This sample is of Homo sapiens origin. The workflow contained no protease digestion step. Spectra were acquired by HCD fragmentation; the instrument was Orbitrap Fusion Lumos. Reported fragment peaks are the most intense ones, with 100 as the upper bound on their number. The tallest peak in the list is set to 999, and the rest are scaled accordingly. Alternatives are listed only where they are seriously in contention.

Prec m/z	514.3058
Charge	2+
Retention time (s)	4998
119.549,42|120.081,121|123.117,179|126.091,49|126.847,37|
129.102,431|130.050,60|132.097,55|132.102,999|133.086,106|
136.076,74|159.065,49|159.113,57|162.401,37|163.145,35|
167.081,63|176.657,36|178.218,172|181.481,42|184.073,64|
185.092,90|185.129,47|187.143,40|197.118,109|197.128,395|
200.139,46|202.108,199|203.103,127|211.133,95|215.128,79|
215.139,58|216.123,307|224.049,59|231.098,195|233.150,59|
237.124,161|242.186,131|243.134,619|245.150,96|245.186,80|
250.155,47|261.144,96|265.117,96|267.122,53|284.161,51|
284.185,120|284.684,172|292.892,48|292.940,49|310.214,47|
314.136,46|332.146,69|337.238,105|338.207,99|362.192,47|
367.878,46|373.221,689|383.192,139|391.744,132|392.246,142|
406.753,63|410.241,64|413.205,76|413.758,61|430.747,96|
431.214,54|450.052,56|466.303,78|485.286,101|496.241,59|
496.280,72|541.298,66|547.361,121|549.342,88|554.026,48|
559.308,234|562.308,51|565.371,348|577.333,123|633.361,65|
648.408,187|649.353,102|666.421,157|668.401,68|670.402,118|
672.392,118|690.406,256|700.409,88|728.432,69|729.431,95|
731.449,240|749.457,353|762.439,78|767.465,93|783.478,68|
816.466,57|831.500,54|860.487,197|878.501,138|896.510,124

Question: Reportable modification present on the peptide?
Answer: Yep: cyclisation to pyroglutamate on the N-terminus.

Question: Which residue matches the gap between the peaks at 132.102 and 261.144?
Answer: Here the gap is 129.042, a match for glutamate (E) with its residue mass of 129.043.

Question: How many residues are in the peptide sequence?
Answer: 9 residues long.

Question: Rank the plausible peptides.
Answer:
1. (pyro)-QILKVTTEL [near certain]

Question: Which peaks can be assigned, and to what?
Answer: 132.102 = y1, 197.128 = a2, 243.134 = y2-H2O, 261.144 = y2, 310.214 = a3, 314.136 = int(TTE-H2O), 332.146 = int(TTE), 338.207 = b3, 362.192 = y3, 431.214 = int(VTTE), 466.303 = b4, 547.361 = b5-H2O, 562.308 = y5, 565.371 = b5, 648.408 = b6-H2O, 666.421 = b6, 672.392 = y6-H2O, 690.406 = y6, 749.457 = b7-H2O, 767.465 = b7, 878.501 = b8-H2O, 896.510 = b8

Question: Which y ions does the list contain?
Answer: y1, y2, y3, y5 and y6.

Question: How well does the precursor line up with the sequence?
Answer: The calculated m/z comes out at 514.3053, for an error of +0.9 ppm.